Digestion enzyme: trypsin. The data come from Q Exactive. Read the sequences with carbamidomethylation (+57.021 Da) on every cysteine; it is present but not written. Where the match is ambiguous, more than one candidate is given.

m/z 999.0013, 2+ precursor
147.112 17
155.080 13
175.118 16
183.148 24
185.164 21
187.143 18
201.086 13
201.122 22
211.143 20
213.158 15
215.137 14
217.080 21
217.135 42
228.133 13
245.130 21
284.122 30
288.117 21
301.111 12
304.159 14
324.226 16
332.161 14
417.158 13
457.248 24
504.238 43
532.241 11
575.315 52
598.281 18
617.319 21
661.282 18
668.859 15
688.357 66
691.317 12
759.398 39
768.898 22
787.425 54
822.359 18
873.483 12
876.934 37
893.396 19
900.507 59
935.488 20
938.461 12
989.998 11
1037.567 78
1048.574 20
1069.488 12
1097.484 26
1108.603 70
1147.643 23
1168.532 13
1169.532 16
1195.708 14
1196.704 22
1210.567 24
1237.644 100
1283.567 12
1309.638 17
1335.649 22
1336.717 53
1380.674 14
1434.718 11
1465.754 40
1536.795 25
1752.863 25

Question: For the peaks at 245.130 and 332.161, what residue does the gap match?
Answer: The gap is 87.031, which matches serine (S), residue mass 87.032.

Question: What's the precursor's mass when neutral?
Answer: Mass (neutral) 1995.988 Da, computed as (m/z − 1.00728) × 2.

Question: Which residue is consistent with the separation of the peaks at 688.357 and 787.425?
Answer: The residue mass of valine (V) is 99.068, which matches the gap of 99.068.

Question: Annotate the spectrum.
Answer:
304.159 → y2
504.238 → y4
617.319 → y5
688.357 → y6
787.425 → y7
900.507 → y8
1037.567 → y9
1108.603 → y10
1237.644 → y11
1336.717 → y12
668.859 → y12++
1465.754 → y13
1536.795 → y14
768.898 → y14++
1752.863 → y16
876.934 → y16++
245.130 → b2
332.161 → b3
532.241 → b5
661.282 → b6
1097.484 → b10
1210.567 → b11
1309.638 → b12
1380.674 → b13
217.135 → a2
1069.488 → a10
989.998 → p-H2O++
185.164 → int LV-CO
201.086 → int EA
201.122 → int LS
213.158 → int LV
217.080 → int SE
288.117 → int SEA
417.158 → int SEAE

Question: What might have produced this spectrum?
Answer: MLSEAEVEAHLVAIAERE
Confidence: very strong

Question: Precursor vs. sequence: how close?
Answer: Theoretical m/z 999.0040; mass error -2.7 ppm.

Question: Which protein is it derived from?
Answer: Proteasome subunit alpha type (LOC115597562, A0A671UPK0), residues 229 to 246.

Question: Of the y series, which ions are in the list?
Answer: y2, y4, y5, y6, y7, y8, y9, y10, y11, y12, y13, y14 and y16.